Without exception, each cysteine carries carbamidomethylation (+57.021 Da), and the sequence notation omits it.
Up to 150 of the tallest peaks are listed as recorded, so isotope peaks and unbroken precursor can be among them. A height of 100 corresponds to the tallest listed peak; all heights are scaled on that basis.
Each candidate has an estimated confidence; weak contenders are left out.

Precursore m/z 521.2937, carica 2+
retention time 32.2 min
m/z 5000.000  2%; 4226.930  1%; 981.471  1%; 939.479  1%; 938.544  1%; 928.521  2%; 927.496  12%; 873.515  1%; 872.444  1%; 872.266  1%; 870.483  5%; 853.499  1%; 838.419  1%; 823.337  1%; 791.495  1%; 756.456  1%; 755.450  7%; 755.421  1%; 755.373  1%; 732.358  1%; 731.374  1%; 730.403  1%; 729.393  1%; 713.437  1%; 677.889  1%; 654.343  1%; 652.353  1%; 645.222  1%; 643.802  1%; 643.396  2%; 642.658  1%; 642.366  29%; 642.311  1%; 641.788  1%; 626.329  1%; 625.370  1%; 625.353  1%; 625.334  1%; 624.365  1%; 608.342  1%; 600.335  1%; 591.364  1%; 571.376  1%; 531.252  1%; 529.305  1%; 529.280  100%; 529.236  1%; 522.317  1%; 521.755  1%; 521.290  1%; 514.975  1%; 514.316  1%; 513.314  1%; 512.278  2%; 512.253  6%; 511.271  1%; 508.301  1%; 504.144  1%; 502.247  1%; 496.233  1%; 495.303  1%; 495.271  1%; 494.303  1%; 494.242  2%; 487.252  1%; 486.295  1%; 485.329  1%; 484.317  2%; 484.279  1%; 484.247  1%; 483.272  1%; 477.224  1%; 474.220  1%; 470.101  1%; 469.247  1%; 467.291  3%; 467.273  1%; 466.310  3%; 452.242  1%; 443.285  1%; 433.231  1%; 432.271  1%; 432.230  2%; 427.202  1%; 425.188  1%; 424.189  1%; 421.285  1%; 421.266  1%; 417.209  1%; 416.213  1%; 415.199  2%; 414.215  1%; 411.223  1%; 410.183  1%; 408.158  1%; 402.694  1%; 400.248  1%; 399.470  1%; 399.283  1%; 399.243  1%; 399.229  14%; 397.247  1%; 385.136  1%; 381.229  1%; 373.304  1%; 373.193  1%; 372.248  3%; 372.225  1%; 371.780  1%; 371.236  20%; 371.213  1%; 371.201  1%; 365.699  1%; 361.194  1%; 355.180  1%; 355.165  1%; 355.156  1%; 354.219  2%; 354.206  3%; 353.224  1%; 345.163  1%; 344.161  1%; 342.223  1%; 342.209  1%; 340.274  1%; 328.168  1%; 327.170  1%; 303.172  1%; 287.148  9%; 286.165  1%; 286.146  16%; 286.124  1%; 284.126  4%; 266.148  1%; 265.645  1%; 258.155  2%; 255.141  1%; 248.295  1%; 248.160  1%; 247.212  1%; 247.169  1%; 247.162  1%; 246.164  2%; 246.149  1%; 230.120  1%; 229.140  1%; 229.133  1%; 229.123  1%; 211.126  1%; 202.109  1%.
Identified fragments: 432.230 y4, 529.280 y5, 642.366 y6, 755.450 y7, 870.483 y8, 927.496 y9, 286.146 b3, 399.229 b4, 229.133 y2-NH3, 344.161 y3-NH3, 414.215 y4-H2O, 415.199 y4-NH3, 511.271 y5-H2O, 512.253 y5-NH3, 625.334 y6-NH3, 494.303 b5-H2O, 591.364 b6-H2O, 371.236 a4, 229.123 int(DI), 284.126 int(PAD), 342.209 int(DII), 355.165 int(PADA), 345.163 y3-NH3 13C, 512.278 y5-H2O 13C, 756.456 y7 13C
Leading candidate: LGDIIPADAR isolated at M+1 - fairly high, 90%
Modifications: none | Molecular formula: C45H77N13O15 | Backbone bonds with an ion: 6 of 9

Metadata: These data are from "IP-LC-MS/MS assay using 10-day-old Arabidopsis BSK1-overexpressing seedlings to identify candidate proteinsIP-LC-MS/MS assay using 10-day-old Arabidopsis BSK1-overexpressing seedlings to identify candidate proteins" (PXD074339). Sampled organism(s): Arabidopsis thaliana. The sample: material: seedlings; time: 10 days; extract: anti-GFP immunoprecipitation. The proteins underwent trypsin digestion. Instrument: timsTOF Pro (fragmentation by CID).